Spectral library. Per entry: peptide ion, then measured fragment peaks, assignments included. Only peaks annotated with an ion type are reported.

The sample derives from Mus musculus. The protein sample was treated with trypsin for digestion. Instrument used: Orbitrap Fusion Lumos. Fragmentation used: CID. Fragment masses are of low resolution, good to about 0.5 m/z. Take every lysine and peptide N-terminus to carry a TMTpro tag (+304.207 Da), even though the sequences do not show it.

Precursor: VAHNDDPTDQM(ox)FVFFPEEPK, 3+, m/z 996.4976
451.2 = 15 (y1)
548.3 = 21 (y2)
677.3 = 7 (y3)
699.5 = 7 (b10(2+))
773.0 = 10 (b11(2+))
846.6 = 30 (b12(2+))
862.4 = 17 (y19(3+))
896.2 = 83 (b13(2+))
903.5 = 100 (y5)
904.6 = 29 (y5 isotope)
956.5 = 25 (b6)
957.6 = 8 (b6 isotope)
969.7 = 97 (b14(2+))
1043.3 = 92 (b15(2+))
1050.4 = 28 (y6)
1197.7 = 30 (y7)
1198.7 = 13 (y7 isotope)
1221.0 = 32 (b18(2+))
1269.7 = 21 (b9)
Probability: 99%